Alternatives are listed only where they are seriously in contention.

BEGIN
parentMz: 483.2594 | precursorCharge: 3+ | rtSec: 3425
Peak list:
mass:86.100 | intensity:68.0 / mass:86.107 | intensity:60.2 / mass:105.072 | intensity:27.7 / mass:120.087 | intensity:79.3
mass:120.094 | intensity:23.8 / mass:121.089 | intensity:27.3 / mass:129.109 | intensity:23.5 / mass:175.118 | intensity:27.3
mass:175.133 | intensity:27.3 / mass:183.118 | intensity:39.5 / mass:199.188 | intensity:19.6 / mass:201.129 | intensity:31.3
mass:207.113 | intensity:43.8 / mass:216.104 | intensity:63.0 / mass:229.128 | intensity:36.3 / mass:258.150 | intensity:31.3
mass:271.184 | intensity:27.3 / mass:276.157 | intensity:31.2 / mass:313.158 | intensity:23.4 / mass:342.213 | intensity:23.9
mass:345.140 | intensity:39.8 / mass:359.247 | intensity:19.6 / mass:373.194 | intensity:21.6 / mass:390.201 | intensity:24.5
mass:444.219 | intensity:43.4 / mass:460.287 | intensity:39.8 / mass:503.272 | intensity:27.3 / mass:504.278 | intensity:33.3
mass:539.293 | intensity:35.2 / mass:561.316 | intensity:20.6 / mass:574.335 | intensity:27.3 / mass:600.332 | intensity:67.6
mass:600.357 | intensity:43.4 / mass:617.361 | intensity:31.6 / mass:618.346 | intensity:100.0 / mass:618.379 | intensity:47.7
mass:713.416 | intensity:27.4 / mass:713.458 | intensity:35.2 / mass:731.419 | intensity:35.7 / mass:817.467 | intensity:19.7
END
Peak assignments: 175.118 is y1, 216.104 is b2, 271.184 is y2-NH3, 342.213 is y3-NH3, 345.140 is b3, 359.247 is y3, 373.194 is int. LC(+57.02)V, 460.287 is y4, 561.316 is y5, 600.357 is y6-H2O, 618.346 is y6
Suggested sequence: SQEILC(+57.02)VGTTALR - 99%
Modified residues: carbamidomethylation on C6
Backbone bonds with an ion: 7 of 12
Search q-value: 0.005
Taxon: Helicobacter pylori

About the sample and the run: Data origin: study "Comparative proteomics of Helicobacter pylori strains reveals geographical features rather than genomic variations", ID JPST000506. The sample: organism: Helicobacter pylori. Enzyme used for proteolysis: trypsin.